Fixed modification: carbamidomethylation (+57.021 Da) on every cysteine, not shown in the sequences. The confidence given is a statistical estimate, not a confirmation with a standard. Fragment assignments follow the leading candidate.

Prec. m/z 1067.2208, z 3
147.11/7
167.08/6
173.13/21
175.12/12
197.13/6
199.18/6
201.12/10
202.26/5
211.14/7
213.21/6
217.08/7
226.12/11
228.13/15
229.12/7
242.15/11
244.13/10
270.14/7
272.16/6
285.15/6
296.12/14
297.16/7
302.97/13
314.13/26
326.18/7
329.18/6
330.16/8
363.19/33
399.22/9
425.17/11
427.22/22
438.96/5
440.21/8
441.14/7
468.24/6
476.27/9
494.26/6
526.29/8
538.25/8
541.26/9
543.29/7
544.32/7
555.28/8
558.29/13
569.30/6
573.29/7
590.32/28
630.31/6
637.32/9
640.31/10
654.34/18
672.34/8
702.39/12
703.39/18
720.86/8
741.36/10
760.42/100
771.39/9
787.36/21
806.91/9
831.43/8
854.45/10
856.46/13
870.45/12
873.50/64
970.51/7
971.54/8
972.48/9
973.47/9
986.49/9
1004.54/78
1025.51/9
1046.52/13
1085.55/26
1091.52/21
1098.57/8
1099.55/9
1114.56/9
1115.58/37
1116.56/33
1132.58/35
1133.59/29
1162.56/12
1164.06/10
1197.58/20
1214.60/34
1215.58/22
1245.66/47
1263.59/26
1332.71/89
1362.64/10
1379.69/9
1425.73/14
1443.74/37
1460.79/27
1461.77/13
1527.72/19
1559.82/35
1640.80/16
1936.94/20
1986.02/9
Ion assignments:
y1 +K: 147.11
y3 +SE: 363.19
y4 +L: 476.27
y5 +N: 590.32
y6 +L: 703.39
y7 +G: 760.42
y8 +L: 873.50
y9 +M: 1004.54
y11 +LQ: 1245.66
y12 +S: 1332.71
y13 +Q: 1460.79
y14 +V: 1559.82
b2 +SL: 201.12
b5 +DKN: 558.29
b7 +ND: 787.36
b9 +GK: 972.48
b10 +I: 1085.55
b11 +E: 1214.60
b14 +PSE: 1527.72
b15 +I: 1640.80
b16++ +V: 870.45
b20++: 1098.57
b21++ +M: 1164.06
y5-NH3: 573.29
y8-NH3: 856.46
y9-NH3++: 494.26
y10-NH3: 1115.58
y13-NH3: 1443.74
b4-NH3: 427.22
b5-NH3: 541.26
b11-NH3: 1197.58
b18-H2O: 1936.94
b19-H2O++: 1025.51
a2: 173.13
int. SE: 217.08
int. VQ: 228.13
int. LD: 229.12
int. LQ: 242.15
int. DK: 244.13
int. GLN: 285.15
int. EPS-H2O: 296.12
int. EPS: 314.13
int. QSL: 329.18
int. SEI: 330.16
int. PSEIV: 526.29
Sequence: SLDKNNDGKIEPSEIVQSLQMLGLNLSEK
Probability: 99%
Other possibilities: none in contention
Molecular formula: C136H231N37O49S
Calculated monoisotopic mass: 3198.6442 Da
Mass error: -1.1 ppm
Matched intensity: 63%
Backbone bonds with an ion: 19 of 28
Precursor neutral mass: 3198.641 Da
Residues whose order the peaks leave open: S1-L2, D3-N5, N6-D7, G8-K9, P12-E14, L19-Q20, S27-E28

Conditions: Organism(s): Cricetulus griseus. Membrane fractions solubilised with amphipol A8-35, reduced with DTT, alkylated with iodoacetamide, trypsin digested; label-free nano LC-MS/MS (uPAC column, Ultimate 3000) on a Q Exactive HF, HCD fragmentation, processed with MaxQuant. Experimental condition: strain: CHO cells; material: cells; extract: membrane fraction. The protease used was trypsin. Spectra from Q Exactive HF. The peak lists were processed by MaxQuant, which moves fragments of known charge to their 1+ m/z.